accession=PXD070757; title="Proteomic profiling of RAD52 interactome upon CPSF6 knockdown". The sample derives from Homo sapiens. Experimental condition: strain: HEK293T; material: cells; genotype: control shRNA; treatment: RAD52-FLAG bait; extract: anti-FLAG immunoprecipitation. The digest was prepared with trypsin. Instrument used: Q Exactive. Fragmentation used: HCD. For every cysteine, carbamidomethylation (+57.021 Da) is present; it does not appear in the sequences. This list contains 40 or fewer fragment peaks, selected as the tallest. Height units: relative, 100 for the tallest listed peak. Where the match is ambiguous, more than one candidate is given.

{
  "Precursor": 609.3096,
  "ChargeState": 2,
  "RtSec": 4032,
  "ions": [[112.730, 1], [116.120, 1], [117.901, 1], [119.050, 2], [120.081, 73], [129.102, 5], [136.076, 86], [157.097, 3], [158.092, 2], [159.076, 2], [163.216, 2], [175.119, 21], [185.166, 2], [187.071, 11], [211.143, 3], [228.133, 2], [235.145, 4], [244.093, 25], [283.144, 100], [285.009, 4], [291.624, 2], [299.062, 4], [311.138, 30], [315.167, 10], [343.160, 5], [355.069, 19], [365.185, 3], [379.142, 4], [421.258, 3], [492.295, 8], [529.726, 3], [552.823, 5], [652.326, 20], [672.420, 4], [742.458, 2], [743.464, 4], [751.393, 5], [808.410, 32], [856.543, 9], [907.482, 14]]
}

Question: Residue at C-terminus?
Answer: Arginine (R)

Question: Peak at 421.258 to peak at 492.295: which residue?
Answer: The step is 71.037; alanine (A) has residue mass 71.037 and matches it.

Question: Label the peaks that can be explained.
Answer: 120.081 = immonium F; 129.102 = VG-CO internal; 136.076 = immonium Y; 157.097 = VG internal; 158.092 = y1-NH3+; 175.119 = y1+; 283.144 = a2+; 311.138 = b2+; 379.142 = CAF internal; 421.258 = y3+; 492.295 = y4+; 652.326 = y5+; 751.393 = y6+; 808.410 = y7+; 907.482 = y8+

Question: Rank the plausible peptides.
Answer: FYVGVCAFVR
Confidence in the match: 99%
Other contenders: nothing close